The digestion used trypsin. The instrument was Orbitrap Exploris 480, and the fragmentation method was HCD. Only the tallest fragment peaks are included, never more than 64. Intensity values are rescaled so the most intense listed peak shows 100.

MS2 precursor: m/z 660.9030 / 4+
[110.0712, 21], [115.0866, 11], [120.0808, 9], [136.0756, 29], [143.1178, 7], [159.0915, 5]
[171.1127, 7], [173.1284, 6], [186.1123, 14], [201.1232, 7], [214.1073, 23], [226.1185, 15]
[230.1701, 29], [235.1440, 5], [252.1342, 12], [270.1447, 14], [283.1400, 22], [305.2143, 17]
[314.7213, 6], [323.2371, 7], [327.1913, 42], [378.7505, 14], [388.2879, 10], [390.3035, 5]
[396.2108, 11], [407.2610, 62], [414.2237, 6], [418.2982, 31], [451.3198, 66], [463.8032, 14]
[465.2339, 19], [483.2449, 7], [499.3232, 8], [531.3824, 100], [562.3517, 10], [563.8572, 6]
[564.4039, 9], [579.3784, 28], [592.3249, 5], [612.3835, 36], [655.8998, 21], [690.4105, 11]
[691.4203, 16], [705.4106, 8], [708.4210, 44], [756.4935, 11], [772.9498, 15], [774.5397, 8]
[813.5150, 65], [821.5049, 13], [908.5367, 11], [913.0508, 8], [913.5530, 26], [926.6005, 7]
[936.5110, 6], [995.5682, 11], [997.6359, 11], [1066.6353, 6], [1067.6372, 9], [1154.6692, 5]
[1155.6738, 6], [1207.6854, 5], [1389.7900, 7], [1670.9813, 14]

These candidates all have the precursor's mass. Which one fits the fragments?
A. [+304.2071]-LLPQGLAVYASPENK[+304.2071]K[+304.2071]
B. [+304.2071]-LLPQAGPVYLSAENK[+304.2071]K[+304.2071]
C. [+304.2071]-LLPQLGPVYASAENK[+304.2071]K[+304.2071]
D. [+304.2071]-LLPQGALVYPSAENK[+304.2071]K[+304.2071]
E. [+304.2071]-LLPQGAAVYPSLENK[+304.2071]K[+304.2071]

Select A ([+304.2071]-LLPQGLAVYASPENK[+304.2071]K[+304.2071]). Count the b and y ions that match: 12 for A, 5 for B, 6 for C, 9 for D and 6 for E.

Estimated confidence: confident
Peak identities: 531.3824 is b2, 451.3198 is y1, 813.5150 is b5, 612.3835 is y5(2+), 418.2982 is b1, 136.0756 is immonium Y, 283.1400 is int PQG, 655.8998 is y6(2+), 305.2143 is cleaved tag, 691.4203 is y7(2+), 772.9498 is y8(2+), 997.6359 is b7, 756.4935 is b4, 926.6005 is b6, 563.8572 is y4(2+), 390.3035 is a1